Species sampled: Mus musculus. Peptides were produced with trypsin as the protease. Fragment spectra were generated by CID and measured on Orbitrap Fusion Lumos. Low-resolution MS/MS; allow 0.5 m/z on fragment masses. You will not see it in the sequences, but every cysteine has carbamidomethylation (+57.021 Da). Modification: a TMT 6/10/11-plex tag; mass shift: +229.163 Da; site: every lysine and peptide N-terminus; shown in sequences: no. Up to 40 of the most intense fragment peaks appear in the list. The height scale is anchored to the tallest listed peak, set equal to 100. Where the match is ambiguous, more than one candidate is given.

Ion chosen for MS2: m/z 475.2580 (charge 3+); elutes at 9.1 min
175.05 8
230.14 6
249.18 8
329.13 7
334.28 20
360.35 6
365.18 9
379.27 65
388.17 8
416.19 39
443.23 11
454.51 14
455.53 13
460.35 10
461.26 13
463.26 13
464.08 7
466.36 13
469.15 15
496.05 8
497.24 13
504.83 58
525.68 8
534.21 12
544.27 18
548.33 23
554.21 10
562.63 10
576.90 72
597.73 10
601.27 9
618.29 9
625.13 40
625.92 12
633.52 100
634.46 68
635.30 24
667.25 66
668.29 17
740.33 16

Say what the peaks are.
175.05  y1 +R
329.13  y3 +GP
497.24  y5 +PA
249.18  y5²⁺
554.21  y6 +G
667.25  y7 +P[+15.9949]
334.28  y7²⁺
504.83  y10²⁺ +QGR
416.19  b2 +GE
544.27  b3 +Q
601.27  b4 +G
379.27  b5²⁺ +R
548.33  b9²⁺
576.90  b10²⁺ +G
625.13  b11²⁺ +P
740.33  b5-NH3
388.17  a2
668.29  y7+i

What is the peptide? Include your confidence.
GEQGRP[+15.9949]GPAGPR (fairly confident)

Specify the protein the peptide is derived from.
Collagen alpha-1(VII) chain (Col7a1, Q63870), residues 2757 to 2768.

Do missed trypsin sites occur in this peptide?
Missed sites: 0.